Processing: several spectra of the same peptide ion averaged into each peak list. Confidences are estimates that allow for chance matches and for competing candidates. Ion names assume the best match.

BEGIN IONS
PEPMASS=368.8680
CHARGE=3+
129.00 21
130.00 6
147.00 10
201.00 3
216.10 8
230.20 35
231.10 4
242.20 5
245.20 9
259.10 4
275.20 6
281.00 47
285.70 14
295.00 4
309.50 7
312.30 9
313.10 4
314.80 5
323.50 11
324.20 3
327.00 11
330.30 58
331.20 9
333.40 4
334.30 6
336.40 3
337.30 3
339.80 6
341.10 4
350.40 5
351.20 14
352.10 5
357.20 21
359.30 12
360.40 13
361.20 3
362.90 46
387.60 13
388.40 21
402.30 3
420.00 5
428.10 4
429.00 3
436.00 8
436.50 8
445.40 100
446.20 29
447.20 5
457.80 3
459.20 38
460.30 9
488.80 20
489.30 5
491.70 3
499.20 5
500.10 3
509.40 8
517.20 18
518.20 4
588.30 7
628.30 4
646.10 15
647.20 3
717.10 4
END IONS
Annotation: {"y1-H2O": 129.00, "y1": 147.00, "b2": 216.10, "y4++": 230.20, "y2": 275.20, "y5-H2O++": 285.70, "b6++": 323.50, "y6++": 330.30, "b7++": 359.30, "parent-H2O+++": 362.90, "y7++": 387.60, "y3": 388.40, "y8++": 445.40, "y4": 459.20, "y4 isotope": 460.30, "y9++": 509.40, "b5": 517.20, "b5 isotope": 518.20, "y5": 588.30, "b6": 646.10, "b6 isotope": 647.20}
First choice: SKDDAEALKK
ID confidence: confident
Could also be: none
Modifications: none; Calculated mass: 1103.5823 Da; Matched intensity: 58%; Bonds covered: 9 of 9; Protein: Large ribosomal subunit protein bL12 (rplL, P0A7K2); Position in protein: 100-109; Residues the ladder does not order: none

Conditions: The biological material was derived from Escherichia coli. The fragments were produced by CID. Low-resolution MS/MS; allow 0.5 m/z on fragment masses.